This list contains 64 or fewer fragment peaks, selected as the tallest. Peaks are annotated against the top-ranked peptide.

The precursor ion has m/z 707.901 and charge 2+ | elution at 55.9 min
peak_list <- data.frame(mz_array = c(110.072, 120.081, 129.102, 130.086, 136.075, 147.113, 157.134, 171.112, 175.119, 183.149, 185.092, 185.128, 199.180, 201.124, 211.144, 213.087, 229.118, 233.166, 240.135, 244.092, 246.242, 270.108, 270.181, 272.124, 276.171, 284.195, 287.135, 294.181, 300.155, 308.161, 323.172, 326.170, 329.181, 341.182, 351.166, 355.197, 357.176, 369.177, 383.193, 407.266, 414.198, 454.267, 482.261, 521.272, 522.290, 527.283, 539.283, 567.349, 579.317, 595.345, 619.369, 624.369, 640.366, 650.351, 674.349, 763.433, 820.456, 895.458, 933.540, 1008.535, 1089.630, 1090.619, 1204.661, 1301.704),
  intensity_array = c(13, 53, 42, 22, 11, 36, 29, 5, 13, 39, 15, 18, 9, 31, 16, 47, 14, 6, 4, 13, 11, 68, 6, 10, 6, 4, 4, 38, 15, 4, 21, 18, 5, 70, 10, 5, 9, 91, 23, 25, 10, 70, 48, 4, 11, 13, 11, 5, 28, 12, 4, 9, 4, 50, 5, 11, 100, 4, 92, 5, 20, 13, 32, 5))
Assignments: {"120.081": "F immonium", "129.102": "y1-H2O", "130.086": "y1-NH3", "147.113": "y1", "157.134": "internal IA-CO", "171.112": "internal IG", "183.149": "a2", "185.092": "internal PD-CO", "185.128": "internal IA", "201.124": "internal DL-CO", "211.144": "b2", "213.087": "internal PD", "229.118": "internal DL", "244.092": "internal AGD", "270.108": "internal PDG", "270.181": "internal GVI", "272.124": "internal DGV", "276.171": "y2-H2O", "284.195": "internal IGI", "294.181": "y2", "308.161": "b3-H2O", "326.170": "b3", "355.197": "a4", "357.176": "internal IAGD", "369.177": "internal PDGV", "383.193": "b4", "407.266": "y3", "454.267": "a5", "482.261": "b5", "522.290": "y4", "539.283": "internal PDGVIG", "567.349": "a6", "579.317": "y5", "595.345": "b6", "650.351": "y6", "763.433": "y7", "820.456": "y8", "933.540": "y9", "1008.535": "b11", "1089.630": "y11", "1204.661": "y12", "1301.704": "y13"}
Top hit: LPDGVIGIAGDLFK
How sure: high
Calculated monoisotopic mass: 1413.7868 Da
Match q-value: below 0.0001
Order taken from the database: none

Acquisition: Enzyme: trypsin. The data come from Q Exactive.